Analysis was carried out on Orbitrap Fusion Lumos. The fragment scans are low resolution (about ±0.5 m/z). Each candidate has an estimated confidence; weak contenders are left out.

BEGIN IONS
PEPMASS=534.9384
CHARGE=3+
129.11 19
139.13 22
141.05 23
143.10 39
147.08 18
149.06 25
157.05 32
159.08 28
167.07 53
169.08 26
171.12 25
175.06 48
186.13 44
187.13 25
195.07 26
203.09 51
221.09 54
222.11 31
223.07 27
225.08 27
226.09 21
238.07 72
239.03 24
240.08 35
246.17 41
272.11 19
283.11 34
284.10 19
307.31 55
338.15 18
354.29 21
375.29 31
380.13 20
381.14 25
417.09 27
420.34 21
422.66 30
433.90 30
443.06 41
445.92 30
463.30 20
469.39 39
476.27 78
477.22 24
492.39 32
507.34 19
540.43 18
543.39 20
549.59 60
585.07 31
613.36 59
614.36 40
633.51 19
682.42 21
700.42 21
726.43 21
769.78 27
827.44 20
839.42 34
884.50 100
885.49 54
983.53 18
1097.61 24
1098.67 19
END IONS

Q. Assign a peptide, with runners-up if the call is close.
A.
  VAS[+79.9663]PANVGTLHTLSR (99%)

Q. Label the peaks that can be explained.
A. 175.06 = y1, 375.29 = y3, 476.27 = y4, 613.36 = y5, 307.31 = y5++, 726.43 = y6, 827.44 = y7, 884.50 = y8, 443.06 = y8++, 983.53 = y9, 492.39 = y9++, 1097.61 = y10, 549.59 = y10++, 585.07 = y11++, 633.51 = y12++, 422.66 = y12+++, 171.12 = b2, 338.15 = b3, 157.05 = y1-H2O, 540.43 = y10-H2O++, 240.08 = b3-H3PO4, 143.10 = a2, 477.22 = y4 iso1, 885.49 = y8 iso1, 1098.67 = y10 iso1

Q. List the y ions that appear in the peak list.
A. y1, y3, y4, y5, y6, y7, y8, y9, y10, y11 and y12.

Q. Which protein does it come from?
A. Guanine nucleotide exchange protein SMCR8 (Smcr8, Q3UMB5), residues 786 to 800.

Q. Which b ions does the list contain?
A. b2 and b3.

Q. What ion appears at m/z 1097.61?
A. m/z 1097.61 is due to y10, that is, the last 10 residues (NVGTLHTLSR), charge 1+.